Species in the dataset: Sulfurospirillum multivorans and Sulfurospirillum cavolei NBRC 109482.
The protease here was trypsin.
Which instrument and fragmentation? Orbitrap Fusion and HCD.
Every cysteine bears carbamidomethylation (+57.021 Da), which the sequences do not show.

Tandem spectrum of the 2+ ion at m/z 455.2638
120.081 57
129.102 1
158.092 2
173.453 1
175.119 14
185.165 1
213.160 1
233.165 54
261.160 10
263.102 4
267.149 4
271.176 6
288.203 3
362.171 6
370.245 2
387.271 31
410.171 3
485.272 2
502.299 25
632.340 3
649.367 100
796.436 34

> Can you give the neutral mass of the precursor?
908.513 Da. Working: subtract the proton mass 1.00728 from the m/z, then multiply by 2.

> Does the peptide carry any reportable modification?
No, none.

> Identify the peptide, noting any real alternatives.
LFFDVIR [99%]

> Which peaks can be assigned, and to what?
immonium F 120.081; y1-NH3+ 158.092; y1+ 175.119; VI-CO internal 185.165; VI internal 213.160; a2+ 233.165; b2+ 261.160; FD internal 263.102; y2-NH3+ 271.176; y2+ 288.203; FDV internal 362.171; y3-NH3+ 370.245; y3+ 387.271; FFD internal 410.171; y4-NH3+ 485.272; y4+ 502.299; y5-NH3+ 632.340; y5+ 649.367; y6+ 796.436

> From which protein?
Transcriptional regulator, TetR family (SMUL_1358, A0AA86ALT8, Sulfurospirillum multivorans), residues 105 to 111.

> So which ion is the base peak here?
The ion observed at m/z 649.367 is y5+. It represents the last 5 residues (FDVIR), charge 1+.

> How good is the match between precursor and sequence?
Calc. m/z 455.2633, error +1.2 ppm.